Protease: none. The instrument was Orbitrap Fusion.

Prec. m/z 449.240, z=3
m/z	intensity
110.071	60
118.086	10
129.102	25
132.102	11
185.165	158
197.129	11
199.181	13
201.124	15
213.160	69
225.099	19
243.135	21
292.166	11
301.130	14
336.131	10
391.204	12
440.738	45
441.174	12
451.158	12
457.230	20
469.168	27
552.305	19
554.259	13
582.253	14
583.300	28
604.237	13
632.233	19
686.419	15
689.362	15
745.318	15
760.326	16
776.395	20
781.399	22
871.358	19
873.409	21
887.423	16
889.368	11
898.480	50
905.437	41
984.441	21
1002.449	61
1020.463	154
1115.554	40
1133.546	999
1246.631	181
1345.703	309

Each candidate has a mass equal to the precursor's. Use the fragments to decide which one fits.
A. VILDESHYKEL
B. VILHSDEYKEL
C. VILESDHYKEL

Option: A; peptide: VILDESHYKEL. b and y ion matches: 9 for A, 6 for B and 7 for C.

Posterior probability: 99%
Fragment matches: 110.071 -> imm H, 132.102 -> y1, 185.165 -> a2, 213.160 -> b2, 225.099 -> internal-SH, 243.135 -> y2-18, 292.166 -> internal-YK, 301.130 -> internal-HY, 469.168 -> internal-DESH, 552.305 -> y4, 689.362 -> y5, 776.395 -> y6, 887.423 -> y7-18, 905.437 -> y7, 1002.449 -> y8-18, 1020.463 -> y8, 1133.546 -> y9, 1246.631 -> y10, 1345.703 -> parent